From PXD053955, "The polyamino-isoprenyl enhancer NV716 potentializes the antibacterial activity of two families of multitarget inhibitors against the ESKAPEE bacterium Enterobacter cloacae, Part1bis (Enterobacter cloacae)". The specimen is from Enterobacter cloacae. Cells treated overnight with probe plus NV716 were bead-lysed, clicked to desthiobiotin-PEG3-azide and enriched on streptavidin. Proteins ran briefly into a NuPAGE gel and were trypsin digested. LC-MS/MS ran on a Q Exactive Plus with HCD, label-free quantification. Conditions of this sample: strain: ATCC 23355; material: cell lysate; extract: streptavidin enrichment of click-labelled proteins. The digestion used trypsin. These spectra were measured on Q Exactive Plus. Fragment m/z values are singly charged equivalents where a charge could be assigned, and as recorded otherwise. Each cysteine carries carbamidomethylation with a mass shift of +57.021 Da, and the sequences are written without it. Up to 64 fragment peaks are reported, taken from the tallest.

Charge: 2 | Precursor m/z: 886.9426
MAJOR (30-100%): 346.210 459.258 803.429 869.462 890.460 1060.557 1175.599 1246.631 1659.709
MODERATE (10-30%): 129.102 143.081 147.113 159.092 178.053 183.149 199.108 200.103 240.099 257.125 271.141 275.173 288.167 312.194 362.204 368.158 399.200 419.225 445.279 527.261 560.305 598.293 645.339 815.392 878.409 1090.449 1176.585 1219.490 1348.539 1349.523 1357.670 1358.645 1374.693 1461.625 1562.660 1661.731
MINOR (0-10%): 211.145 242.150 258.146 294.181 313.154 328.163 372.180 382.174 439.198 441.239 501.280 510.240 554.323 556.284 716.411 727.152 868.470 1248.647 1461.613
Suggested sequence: AAQQQADGLSSGVDVAQK
Probability correct: 0.99
Lower-ranked matches: none found
Mods: none
Chemical formula: C72H121N23O29
Calculated mass: 1771.8701 Da
Precursor mass error: +0.3 ppm
Backbone bonds with an ion: 13 of 17
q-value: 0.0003
Taxon: Enterobacter cloacae
Order taken from the database: G8-L9, S11-V13
Peak identities: y13 at 1246.631, y9 at 890.460, y3 at 346.210, y12 at 1175.599, y8 at 803.429, y11 at 1060.557, b3 at 271.141, y4 at 445.279, y2 at 275.173, y12 13C at 1176.585, b4 at 399.200, b6 at 598.293, y1 at 147.113, b2 at 143.081, y1-H2O at 129.102, y14-NH3 at 1357.670, y5 at 560.305, b5 at 527.261, y14 at 1374.693, b4-NH3 at 382.174, internal-AQQ at 328.163, y2-NH3 at 258.146